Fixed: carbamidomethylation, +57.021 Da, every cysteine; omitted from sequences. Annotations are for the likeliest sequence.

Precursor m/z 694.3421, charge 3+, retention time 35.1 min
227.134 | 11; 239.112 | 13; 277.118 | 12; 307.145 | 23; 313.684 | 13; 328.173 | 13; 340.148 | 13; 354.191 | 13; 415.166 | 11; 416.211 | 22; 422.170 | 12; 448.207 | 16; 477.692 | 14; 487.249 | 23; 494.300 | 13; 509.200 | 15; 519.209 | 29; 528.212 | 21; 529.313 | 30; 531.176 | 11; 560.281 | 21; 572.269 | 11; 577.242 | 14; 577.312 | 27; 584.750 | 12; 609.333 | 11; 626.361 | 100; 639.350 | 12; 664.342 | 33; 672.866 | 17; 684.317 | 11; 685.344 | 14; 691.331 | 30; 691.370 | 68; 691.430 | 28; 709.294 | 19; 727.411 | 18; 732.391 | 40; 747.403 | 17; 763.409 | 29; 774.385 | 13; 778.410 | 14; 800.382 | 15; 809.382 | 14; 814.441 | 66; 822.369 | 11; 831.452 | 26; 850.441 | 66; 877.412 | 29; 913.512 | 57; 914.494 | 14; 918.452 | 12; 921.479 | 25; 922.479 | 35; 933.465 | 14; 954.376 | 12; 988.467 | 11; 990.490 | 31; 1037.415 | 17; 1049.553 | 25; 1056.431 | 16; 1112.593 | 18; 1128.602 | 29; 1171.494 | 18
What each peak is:
| m/z | ion |
|---|---|
| 529.313 | y5 |
| 626.361 | y6 +P |
| 313.684 | y6(2+) |
| 727.411 | y7 +T |
| 814.441 | y8 +S |
| 913.512 | y9 +V |
| 990.490 | y19(2+) |
| 239.112 | b2 +TH |
| 709.294 | b7 |
| 954.376 | b9 +MN |
| 477.692 | b9(2+) |
| 528.212 | b10(2+) +T |
| 584.750 | b11(2+) +L |
| 609.333 | y6-NH3 |
| 1037.415 | b10-H2O |
| 519.209 | b10-H2O(2+) |
Putative IDs:
1) THPDNGSMNTLVSTPPGSLR - 99%
PTMs: none | Elemental formula: C86H141N27O31S | Monoisotopic mass: 2080.0008 Da | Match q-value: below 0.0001 | Measured neutral mass: 2080.004 Da | Order not fixed by the main ion series: P3-S7, M8-N9, P16-R20

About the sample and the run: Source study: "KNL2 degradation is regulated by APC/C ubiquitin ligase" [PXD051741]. The sample was taken from Arabidopsis thaliana. Recorded for this sample: extract: IgG bead affinity purification, in-gel tryptic digest. Peptides were produced with trypsin as the protease. The spectra were recorded on maXis.